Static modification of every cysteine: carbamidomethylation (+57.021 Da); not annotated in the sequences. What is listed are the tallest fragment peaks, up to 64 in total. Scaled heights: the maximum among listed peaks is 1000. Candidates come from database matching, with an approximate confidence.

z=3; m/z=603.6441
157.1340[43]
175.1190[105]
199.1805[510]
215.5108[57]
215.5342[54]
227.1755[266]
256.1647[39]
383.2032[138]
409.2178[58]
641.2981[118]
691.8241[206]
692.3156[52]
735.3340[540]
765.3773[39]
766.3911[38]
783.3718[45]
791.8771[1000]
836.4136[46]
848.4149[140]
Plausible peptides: {"ILLSTGNETDRAEAYR": "near certain, 99%"}
Modified residues: none
Chemical formula: C76H125N23O28
Calculated monoisotopic mass: 1807.9064 Da
Precursor error: +2.2 ppm
Intensity explained: 89%
Backbone bonds with an ion: 8 of 15
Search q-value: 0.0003
Precursor neutral mass: 1807.910 Da
Order not shown by the fragments: G6-D10, R11-E13, A14-Y15
Peak identities: y1 at 175.1190, a2 at 199.1805, b2 at 227.1755, y6^2 at 383.2032, y3 at 409.2178, y11^2 at 641.2981, y12^2 at 691.8241, y13^2 at 735.3340, y14-NH3^2 at 783.3718, y14^2 at 791.8771, y15^2 at 848.4149

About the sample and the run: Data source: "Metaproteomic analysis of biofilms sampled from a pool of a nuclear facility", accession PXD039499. Conditions of this sample: organism: biofilm bacterial community (Sphingomonas, Caulobacter, Acidovorax); material: biofilm scraped from pool wall; setting: storage pool for radioactive materials in a nuclear facility. The digestion used trypsin. Instrument of acquisition: Q Exactive HF.